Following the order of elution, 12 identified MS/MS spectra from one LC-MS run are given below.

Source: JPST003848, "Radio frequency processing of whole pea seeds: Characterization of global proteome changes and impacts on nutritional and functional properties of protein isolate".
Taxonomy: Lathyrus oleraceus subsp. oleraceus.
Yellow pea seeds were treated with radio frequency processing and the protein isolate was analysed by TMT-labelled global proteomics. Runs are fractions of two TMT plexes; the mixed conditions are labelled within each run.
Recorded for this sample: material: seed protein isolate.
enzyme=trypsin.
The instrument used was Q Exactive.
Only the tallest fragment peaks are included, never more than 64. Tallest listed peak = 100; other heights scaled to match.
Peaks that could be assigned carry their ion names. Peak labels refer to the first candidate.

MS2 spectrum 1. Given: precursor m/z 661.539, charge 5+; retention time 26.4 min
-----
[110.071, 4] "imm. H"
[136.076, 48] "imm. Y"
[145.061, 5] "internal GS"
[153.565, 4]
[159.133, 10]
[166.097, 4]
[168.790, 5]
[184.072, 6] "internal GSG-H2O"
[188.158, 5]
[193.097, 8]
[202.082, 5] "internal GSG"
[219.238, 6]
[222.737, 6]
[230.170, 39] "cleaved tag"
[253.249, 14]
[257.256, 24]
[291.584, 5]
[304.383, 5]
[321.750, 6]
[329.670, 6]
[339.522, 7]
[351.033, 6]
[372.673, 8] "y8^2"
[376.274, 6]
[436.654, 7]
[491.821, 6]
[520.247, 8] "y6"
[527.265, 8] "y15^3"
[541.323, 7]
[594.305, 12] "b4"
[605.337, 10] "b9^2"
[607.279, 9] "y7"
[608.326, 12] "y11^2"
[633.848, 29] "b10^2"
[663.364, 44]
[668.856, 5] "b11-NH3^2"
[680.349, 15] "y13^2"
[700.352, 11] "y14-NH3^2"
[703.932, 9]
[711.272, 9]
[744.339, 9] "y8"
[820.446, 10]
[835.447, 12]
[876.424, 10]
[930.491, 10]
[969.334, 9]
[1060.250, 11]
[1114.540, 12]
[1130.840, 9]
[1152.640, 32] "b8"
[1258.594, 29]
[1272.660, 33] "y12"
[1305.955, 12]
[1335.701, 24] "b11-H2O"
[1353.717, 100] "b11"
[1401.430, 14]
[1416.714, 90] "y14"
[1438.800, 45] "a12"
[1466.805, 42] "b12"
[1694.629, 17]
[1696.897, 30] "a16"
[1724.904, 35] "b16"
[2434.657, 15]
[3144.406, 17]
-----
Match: (+229.16)-YGSGGGSK(+229.16)GGSISGGGYGSGGGK(+229.16)HSSGGGSR, 0.90
Protein's organism: Homo sapiens

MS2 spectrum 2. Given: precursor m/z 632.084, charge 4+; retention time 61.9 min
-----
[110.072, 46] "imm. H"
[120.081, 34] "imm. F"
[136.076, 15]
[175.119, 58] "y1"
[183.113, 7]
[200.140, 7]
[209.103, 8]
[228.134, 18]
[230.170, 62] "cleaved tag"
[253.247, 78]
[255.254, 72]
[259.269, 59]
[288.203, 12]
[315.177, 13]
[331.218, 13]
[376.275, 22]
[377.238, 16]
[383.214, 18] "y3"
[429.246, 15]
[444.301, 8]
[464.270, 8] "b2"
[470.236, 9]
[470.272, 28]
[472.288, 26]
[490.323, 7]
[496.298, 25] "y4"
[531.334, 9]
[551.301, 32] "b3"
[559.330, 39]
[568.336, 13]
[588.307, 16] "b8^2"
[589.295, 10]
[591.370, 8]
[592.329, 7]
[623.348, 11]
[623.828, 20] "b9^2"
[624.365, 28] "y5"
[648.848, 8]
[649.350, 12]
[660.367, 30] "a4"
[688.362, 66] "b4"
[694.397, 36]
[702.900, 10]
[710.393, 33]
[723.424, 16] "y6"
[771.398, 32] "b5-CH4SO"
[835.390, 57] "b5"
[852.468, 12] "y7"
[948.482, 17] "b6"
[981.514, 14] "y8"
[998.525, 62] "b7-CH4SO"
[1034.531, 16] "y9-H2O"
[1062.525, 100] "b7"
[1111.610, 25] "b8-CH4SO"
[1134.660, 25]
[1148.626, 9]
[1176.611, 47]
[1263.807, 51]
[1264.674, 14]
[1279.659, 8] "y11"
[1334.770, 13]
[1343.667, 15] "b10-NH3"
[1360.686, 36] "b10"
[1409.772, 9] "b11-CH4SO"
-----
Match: (+229.16)-SFSHM(+15.99)LNLANLAEEVQIAHR, 0.98

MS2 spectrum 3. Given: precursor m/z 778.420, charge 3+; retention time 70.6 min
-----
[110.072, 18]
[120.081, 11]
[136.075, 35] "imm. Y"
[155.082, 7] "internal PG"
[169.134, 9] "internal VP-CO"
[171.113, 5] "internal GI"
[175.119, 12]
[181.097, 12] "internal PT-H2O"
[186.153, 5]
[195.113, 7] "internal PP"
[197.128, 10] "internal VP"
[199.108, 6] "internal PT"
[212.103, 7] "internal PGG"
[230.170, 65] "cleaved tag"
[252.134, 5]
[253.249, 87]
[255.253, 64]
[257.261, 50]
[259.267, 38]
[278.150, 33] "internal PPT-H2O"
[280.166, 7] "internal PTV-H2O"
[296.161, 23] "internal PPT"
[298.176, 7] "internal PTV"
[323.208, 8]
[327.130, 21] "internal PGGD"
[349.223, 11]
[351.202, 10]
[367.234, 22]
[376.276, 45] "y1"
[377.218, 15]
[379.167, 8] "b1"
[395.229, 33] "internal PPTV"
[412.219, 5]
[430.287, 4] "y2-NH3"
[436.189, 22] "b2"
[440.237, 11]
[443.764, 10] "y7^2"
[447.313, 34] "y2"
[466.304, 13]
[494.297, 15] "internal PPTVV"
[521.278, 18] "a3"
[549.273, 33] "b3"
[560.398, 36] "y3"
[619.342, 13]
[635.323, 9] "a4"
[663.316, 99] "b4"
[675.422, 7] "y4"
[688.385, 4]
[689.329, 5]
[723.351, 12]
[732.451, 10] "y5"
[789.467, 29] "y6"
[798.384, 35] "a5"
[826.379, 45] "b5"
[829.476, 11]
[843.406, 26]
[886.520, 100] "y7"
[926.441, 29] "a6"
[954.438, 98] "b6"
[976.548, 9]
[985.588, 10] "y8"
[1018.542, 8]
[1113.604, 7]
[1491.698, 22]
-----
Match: [+229.1629]-C[+45.9877]GINYQPPTVVPGGDLAK[+229.1629], 0.90

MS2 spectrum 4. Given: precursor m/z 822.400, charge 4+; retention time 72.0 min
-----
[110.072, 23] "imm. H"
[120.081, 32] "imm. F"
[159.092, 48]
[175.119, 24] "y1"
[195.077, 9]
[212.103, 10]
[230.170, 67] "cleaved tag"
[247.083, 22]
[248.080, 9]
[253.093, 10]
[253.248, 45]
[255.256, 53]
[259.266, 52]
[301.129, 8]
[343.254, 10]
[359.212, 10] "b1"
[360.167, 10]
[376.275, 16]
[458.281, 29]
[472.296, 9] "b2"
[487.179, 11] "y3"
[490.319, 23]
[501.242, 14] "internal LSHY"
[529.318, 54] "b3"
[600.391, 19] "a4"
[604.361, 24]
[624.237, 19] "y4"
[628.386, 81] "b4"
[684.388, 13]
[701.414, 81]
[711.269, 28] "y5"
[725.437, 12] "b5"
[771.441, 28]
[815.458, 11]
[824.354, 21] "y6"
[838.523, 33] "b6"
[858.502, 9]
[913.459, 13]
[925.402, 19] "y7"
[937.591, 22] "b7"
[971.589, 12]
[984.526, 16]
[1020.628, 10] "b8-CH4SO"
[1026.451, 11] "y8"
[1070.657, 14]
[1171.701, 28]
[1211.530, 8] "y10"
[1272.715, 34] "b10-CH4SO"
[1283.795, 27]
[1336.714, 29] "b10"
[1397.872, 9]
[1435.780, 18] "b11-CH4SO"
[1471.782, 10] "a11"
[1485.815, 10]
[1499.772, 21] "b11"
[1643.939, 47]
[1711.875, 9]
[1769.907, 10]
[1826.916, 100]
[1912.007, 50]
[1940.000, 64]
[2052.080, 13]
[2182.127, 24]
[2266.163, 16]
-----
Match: [+229.1629]-ELGVPIVM[+15.9949]HDYLTGGFTANTTLSHYC[+45.9877]R, 0.90
Likely interfering peptide: (+229.16)-LDALEPDNRIESEGGLIETWNPNNK(+229.16), charge 4, m/z 821.43; its peaks: y1 (376.275) | b2 (458.281) | y2 (490.319) | y3 (604.361) | y4 (701.414) | b5 (771.441) | y5 (815.458) | b13 (1711.875) | b17 (2052.080)

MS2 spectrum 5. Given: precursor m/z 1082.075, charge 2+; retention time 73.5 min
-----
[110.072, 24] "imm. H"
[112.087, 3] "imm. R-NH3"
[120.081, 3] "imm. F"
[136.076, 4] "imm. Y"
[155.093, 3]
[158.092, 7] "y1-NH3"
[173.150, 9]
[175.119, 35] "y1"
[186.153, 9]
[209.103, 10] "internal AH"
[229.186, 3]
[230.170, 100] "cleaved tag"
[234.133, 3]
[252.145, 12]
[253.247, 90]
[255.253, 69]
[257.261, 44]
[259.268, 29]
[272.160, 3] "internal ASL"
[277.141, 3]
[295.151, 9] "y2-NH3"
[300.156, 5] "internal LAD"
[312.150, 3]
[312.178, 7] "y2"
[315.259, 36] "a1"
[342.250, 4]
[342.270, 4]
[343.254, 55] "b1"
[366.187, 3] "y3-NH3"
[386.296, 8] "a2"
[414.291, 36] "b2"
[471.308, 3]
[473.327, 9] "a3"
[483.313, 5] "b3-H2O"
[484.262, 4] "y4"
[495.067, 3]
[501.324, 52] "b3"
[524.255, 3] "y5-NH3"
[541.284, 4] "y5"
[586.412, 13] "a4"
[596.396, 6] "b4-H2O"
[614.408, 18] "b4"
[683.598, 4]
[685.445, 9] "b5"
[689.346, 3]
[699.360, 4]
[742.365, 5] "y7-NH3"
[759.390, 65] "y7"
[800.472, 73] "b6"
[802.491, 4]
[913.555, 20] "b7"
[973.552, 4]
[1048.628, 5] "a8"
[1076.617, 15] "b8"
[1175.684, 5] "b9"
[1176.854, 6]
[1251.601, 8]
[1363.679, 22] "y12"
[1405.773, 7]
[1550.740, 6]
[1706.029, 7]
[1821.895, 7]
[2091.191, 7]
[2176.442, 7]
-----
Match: (+229.16)-LASLADLYVNDAFGTAHR, 0.99

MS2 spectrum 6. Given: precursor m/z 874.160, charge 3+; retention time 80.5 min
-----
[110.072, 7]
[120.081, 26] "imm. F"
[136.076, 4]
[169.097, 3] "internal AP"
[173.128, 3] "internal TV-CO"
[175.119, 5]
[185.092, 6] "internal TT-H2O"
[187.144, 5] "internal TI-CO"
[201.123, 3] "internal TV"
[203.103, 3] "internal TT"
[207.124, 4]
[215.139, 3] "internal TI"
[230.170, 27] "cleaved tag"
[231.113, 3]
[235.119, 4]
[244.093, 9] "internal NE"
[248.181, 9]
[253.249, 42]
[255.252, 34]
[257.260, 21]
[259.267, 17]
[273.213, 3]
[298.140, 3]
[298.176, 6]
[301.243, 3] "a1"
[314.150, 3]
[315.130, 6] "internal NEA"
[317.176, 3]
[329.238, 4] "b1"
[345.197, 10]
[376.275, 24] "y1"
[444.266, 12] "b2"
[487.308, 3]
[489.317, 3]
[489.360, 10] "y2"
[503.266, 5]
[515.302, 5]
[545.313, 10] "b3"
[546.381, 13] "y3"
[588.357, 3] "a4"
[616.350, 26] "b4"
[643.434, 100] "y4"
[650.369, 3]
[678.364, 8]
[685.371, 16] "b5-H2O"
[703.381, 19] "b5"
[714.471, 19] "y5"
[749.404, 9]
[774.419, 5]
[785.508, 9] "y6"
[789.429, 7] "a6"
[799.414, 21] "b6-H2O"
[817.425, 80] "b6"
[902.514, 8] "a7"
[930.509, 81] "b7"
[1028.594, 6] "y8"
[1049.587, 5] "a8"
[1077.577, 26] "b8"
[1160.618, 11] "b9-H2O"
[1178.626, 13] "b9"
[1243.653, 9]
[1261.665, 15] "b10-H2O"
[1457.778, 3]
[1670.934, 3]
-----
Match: (+229.16)-VDTASNLFTTITVNEAAPGLK(+229.16), 0.99
Protein's organism: Pisum sativum

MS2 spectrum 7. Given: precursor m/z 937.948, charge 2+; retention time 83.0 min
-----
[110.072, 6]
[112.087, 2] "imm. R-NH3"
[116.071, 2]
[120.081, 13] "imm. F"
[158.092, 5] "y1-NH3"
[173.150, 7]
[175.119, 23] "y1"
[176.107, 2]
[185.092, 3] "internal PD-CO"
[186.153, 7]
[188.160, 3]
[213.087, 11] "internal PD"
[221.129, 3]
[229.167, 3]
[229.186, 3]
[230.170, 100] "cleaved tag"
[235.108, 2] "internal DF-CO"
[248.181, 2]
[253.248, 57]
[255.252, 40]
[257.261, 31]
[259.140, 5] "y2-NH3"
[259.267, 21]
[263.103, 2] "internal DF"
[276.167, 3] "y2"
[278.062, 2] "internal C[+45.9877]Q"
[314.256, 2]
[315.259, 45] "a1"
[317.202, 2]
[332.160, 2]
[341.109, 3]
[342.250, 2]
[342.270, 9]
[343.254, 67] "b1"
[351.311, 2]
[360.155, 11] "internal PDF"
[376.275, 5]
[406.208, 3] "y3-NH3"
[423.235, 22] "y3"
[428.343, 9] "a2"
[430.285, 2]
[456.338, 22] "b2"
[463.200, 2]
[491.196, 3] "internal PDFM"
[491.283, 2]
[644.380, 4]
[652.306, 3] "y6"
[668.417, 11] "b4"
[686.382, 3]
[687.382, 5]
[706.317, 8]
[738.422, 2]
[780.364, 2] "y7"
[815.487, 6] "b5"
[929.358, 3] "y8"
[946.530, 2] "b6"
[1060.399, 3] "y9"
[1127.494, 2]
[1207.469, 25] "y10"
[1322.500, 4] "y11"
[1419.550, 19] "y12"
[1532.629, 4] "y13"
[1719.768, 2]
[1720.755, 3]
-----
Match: [+229.1629]-IIPDFMC[+45.9877]QGGDFTR, 0.90
Protein's organism: Pisum sativum

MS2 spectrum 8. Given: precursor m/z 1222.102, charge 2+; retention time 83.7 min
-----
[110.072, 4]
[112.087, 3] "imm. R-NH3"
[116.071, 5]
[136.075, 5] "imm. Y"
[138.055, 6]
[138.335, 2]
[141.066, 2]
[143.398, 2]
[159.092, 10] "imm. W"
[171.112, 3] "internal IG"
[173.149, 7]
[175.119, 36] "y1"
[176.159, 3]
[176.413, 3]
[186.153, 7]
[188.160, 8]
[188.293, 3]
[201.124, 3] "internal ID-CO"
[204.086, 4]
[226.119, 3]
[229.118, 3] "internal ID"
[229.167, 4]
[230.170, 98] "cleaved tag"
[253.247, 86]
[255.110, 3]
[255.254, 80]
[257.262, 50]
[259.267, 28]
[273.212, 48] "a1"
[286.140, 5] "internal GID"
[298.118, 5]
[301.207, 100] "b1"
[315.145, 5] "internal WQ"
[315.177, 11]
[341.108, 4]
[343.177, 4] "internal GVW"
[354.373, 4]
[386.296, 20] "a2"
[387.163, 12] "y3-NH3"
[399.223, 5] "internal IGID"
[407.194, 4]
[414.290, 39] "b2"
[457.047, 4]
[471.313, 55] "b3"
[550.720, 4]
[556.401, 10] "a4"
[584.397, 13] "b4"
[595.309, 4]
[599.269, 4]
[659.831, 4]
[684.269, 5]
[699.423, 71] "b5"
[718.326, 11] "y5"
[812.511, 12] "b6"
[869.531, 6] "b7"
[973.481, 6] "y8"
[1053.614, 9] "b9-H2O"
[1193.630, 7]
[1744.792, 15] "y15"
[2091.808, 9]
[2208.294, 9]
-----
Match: [+229.1629]-AIGIDLGTTYSC[+45.9877]VGVWQNDR, 0.90

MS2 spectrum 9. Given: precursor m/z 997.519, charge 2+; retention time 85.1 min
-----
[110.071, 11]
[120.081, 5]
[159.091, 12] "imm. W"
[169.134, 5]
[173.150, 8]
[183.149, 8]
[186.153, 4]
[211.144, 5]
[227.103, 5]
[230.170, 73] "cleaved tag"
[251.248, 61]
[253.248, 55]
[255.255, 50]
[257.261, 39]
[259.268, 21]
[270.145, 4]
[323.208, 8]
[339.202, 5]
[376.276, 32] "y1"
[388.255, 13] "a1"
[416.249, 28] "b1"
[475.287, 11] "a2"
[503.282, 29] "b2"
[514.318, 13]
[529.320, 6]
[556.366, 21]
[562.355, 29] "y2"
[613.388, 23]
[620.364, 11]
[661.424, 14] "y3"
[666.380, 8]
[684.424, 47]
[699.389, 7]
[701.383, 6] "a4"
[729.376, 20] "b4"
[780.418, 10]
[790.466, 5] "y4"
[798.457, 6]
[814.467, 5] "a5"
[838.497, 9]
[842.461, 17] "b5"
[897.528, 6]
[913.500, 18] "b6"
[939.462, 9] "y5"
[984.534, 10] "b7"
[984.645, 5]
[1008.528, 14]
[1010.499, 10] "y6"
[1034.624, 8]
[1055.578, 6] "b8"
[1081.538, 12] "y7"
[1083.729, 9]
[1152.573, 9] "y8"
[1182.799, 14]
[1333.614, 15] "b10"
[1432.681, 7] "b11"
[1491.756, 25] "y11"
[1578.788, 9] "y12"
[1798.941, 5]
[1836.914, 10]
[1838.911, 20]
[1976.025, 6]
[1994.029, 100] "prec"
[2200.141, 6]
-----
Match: [+229.1629]-WSPELAAAC[+45.9877]EVWK[+229.1629], 0.90

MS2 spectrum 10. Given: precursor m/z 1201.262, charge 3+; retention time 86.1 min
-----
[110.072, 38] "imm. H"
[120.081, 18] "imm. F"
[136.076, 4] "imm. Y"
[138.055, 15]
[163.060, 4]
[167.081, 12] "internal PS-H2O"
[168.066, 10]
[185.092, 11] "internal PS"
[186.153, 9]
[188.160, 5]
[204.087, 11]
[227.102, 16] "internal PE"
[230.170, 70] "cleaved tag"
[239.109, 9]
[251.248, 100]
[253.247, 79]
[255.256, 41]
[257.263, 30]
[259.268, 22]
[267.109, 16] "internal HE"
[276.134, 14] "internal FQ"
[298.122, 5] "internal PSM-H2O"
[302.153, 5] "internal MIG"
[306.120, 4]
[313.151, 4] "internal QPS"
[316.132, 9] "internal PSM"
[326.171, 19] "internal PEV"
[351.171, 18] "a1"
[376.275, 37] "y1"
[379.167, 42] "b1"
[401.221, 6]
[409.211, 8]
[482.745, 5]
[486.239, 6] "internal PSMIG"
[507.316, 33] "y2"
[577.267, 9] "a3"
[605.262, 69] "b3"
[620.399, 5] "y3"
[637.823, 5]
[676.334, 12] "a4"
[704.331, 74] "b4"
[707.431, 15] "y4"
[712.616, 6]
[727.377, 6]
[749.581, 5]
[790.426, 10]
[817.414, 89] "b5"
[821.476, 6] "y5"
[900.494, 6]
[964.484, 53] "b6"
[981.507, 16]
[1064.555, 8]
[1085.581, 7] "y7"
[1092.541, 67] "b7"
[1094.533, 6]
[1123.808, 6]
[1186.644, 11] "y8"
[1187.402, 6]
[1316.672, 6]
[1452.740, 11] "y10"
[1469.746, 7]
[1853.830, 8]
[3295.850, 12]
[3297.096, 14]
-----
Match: [+229.1629]-C[+45.9877]PEVLFQPSMIGMEAAGIHETTYNSIMK[+229.1629], 0.90

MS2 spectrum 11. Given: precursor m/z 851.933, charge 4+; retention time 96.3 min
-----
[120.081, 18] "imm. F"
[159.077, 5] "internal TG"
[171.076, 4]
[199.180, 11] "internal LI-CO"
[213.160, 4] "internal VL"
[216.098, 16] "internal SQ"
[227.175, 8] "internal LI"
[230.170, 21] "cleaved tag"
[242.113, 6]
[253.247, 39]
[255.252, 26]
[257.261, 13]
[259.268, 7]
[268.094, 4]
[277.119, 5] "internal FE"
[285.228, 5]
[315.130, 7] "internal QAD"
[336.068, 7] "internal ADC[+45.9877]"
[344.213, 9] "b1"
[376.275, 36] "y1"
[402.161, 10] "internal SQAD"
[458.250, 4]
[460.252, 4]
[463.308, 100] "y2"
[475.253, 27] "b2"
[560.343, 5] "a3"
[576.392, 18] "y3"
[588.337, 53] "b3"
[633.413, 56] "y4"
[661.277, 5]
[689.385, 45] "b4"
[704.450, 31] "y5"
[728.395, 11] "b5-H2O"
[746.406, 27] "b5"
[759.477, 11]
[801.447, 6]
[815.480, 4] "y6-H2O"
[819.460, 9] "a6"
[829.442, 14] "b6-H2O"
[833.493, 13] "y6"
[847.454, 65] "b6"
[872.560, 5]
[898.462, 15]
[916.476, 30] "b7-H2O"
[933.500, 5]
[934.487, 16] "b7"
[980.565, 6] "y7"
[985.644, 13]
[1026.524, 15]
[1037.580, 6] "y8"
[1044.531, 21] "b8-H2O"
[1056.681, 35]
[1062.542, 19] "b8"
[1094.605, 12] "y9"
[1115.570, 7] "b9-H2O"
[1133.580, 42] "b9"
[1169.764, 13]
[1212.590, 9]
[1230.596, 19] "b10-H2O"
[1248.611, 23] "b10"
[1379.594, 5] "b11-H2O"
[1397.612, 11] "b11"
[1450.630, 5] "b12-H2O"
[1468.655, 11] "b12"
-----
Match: [+229.1629]-NMITGTSQADC[+45.9877]AVLIIDSTTGGFEAGISK[+229.1629], 0.90

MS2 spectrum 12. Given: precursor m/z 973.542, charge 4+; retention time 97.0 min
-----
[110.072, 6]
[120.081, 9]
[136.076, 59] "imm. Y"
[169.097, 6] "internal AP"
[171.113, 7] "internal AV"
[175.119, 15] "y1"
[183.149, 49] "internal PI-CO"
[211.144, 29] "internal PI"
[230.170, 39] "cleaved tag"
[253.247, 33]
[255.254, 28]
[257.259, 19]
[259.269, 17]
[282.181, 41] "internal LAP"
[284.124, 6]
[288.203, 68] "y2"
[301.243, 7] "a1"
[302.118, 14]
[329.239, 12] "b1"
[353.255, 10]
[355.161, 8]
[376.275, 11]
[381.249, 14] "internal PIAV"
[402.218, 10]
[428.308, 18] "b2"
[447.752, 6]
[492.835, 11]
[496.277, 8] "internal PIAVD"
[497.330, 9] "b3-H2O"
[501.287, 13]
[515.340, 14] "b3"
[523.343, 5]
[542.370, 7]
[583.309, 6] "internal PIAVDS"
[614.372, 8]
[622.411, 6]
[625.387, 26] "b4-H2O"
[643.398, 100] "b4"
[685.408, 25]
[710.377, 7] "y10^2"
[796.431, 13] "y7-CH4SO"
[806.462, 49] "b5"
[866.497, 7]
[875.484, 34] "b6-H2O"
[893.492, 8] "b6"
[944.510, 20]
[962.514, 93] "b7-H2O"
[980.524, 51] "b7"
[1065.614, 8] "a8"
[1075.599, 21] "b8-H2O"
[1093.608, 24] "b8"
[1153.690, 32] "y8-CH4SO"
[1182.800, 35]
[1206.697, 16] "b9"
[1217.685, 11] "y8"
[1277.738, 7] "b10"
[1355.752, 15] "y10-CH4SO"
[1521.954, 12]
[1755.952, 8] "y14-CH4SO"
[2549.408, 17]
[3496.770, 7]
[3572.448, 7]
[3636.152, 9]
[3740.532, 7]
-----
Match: (+229.16)-VVSQYSSLLAPIAVDSVLSVVDSDK(+229.16)PNM(+15.99)VDLR, 0.90
Protein's organism: Pisum sativum